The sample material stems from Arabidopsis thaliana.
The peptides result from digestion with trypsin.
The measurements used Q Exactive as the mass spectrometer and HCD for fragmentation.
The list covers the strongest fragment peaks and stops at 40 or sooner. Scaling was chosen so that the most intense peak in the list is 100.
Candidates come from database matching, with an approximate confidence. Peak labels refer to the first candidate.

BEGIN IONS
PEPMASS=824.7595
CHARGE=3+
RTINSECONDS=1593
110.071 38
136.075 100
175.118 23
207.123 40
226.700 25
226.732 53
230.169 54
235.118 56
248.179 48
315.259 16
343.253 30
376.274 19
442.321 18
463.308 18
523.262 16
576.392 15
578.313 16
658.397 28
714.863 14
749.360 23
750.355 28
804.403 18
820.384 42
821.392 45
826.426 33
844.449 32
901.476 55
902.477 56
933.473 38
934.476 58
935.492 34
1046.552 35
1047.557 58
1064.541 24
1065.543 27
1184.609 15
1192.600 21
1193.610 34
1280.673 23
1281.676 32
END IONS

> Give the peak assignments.
175.118 (y1), 523.262 (y4), 749.360 (y6), 820.384 (y7), 933.473 (y8), 1046.552 (y9), 1280.673 (y11), 343.253 (b1), 442.321 (b2), 658.397 (b4), 844.449 (b6), 901.476 (b7), 1064.541 (b8), 1192.600 (b9), 902.477 (b15-NH3^2), 315.259 (a1), 207.123 (PH-CO internal), 235.118 (PH internal), 110.071 (H immonium), 136.075 (Y immonium), 230.169 (tag ion), 1065.543 (b8 M+1), 1281.676 (y11 M+1)

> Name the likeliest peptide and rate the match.
#1 (+229.16)-IVSEADGYQPHLIAPEQGYR: 99%